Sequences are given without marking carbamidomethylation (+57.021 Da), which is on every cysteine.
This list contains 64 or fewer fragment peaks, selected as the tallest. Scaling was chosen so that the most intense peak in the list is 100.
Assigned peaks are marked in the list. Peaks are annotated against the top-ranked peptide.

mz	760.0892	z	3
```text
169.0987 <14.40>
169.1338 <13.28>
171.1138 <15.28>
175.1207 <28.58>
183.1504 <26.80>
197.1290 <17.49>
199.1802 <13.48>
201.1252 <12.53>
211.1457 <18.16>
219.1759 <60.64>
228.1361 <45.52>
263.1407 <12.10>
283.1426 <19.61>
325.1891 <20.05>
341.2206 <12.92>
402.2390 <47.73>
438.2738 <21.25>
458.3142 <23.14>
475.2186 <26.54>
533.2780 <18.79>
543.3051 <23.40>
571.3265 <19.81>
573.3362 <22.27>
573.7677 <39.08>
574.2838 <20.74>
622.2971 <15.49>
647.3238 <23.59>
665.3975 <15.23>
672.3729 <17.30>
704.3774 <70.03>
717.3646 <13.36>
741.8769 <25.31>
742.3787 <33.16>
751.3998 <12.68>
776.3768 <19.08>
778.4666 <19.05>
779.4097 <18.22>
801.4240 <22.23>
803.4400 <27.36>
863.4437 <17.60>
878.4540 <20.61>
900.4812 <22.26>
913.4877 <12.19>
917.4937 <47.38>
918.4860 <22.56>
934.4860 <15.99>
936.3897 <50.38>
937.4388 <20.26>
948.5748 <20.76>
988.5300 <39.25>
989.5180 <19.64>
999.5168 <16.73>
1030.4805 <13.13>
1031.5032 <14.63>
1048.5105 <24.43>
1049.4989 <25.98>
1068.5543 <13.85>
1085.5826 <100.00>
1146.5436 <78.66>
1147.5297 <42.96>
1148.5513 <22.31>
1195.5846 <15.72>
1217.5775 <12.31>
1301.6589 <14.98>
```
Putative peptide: no confident match

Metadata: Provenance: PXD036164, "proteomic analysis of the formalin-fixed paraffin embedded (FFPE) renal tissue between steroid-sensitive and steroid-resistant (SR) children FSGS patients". Species: Homo sapiens. Conditions of this sample: material: kidney biopsy, formalin-fixed paraffin-embedded; clinical group: focal segmental glomerulosclerosis (children). Digestion protease: trypsin. MS2 spectra: HCD, acquired on Q Exactive HF.